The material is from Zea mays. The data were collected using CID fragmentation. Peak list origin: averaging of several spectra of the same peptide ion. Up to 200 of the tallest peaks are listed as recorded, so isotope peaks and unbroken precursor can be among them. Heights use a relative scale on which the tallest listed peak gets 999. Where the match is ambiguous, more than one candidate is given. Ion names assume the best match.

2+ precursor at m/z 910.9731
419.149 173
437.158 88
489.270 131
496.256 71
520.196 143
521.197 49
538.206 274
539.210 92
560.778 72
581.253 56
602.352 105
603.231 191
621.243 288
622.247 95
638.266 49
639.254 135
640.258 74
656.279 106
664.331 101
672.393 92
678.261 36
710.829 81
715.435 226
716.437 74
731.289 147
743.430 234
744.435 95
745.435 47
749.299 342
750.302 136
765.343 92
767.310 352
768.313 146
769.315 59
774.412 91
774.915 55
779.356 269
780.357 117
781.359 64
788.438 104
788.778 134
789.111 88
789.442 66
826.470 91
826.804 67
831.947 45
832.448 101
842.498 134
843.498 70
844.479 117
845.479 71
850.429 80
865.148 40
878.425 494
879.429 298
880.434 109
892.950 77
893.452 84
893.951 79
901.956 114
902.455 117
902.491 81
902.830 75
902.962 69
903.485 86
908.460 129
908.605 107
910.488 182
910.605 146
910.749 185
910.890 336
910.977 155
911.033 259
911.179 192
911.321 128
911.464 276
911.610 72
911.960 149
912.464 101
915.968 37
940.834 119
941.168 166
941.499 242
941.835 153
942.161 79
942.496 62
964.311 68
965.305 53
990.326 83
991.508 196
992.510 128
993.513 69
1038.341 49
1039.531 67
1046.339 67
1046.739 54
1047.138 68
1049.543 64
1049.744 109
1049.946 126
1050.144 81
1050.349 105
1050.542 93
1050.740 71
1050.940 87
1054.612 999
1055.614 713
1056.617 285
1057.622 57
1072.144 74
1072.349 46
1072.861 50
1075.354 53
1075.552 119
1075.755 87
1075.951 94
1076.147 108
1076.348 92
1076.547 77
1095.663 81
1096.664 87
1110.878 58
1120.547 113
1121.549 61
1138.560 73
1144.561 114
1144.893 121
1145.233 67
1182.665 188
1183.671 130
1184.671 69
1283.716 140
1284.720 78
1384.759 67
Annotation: 419.149 is b4-H2O; 437.158 is b4; 489.270 is y4; 520.196 is b5-H2O; 521.197 is b5-H2O isotope; 538.206 is b5; 539.210 is b5 isotope; 602.352 is y5; 621.243 is b6-H2O; 622.247 is b6-H2O isotope; 639.254 is b6; 640.258 is b6 isotope; 715.435 is y6; 716.437 is y6 isotope; 749.299 is b7-H2O; 750.302 is b7-H2O isotope; 767.310 is b7; 768.313 is b7 isotope; 769.315 is b7 2nd isotope; 774.412 is y13^2; 774.915 is y13^2 isotope; 826.470 is y7-H2O; 844.479 is y7; 845.479 is y7 isotope; 901.956 is precursor-H2O^2; 902.455 is precursor-H2O^2 isotope; 902.962 is precursor-H2O^2 2nd isotope; 1054.612 is y9; 1055.614 is y9 isotope; 1056.617 is y9 2nd isotope; 1057.622 is y9 3rd isotope; 1182.665 is y10; 1183.671 is y10 isotope; 1184.671 is y10 2nd isotope; 1283.716 is y11; 1284.720 is y11 isotope; 1384.759 is y12
Ranking: {"DASYTTQPLELLNSLR": "firm, 99%"}
Mods: none
Explained intensity: 37%
Order not shown by the fragments: D1-S3, P8-L9, N13-R16